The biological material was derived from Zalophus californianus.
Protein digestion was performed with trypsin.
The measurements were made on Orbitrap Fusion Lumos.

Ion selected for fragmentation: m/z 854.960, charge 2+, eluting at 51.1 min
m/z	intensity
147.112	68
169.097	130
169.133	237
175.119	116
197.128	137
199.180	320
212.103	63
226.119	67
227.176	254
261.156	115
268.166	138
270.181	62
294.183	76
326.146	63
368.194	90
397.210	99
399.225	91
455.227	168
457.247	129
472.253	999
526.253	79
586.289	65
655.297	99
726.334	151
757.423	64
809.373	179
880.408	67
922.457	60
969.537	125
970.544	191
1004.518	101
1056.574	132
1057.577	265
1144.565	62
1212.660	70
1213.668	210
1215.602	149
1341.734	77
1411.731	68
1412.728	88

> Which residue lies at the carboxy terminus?
K, that is, lysine.

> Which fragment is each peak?
y1 +K at 147.112, y2 +N at 261.156, y4 +PN at 472.253, y7 +ATI at 757.423, y10 +EEE at 1144.565, y11 +A at 1215.602, y13 +PV at 1411.731, b2 +LI at 227.176, y4-NH3 at 455.227, a2 at 199.180, int. APV at 268.166, int. PNN at 326.146, int. PVAE at 397.210, int. PVAEE at 526.253, int. PVAEEE at 655.297, y13 iso1 at 1412.728

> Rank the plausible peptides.
LIAPVAEEEATIPNNK
Confidence: confident
Next best: none found